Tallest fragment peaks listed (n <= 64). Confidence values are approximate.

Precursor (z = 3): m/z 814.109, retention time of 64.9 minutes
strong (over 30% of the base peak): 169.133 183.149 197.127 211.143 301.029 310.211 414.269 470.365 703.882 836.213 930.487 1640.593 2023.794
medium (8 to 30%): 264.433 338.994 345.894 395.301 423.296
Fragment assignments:
m/z 414.269: y(4)
m/z 930.487: y(20)(2+)
m/z 211.143: b(2) +LP
m/z 310.211: b(3) +V
m/z 423.296: b(4) +L
m/z 183.149: a(2)
m/z 395.301: a(4)
m/z 169.133: internal-PV-CO
m/z 197.127: internal-PV
Leading candidate: LPVLSAPAGQTELHGDAVAGAAPGLK
Conf.: uncertain, 60%
Other contenders: something unlisted, uncertain, 40%
Observed mass: 2439.305 Da

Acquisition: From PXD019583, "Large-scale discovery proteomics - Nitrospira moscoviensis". Taxon: Nitrospira moscoviensis. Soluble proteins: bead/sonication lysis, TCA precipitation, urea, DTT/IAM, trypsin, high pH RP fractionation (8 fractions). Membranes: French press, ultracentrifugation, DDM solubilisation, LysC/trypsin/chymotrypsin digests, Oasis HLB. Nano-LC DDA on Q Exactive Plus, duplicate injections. Conditions of this sample: run type: fraction series; strain: M-1; genome: NZ_CP011801.1; material: cells; medium: NOB mineral salts medium with nitrite; setting: membrane bioreactor, steady state; extract: soluble protein fraction, high pH reversed-phase fractionated; fraction: high pH fraction 8. Digest: trypsin.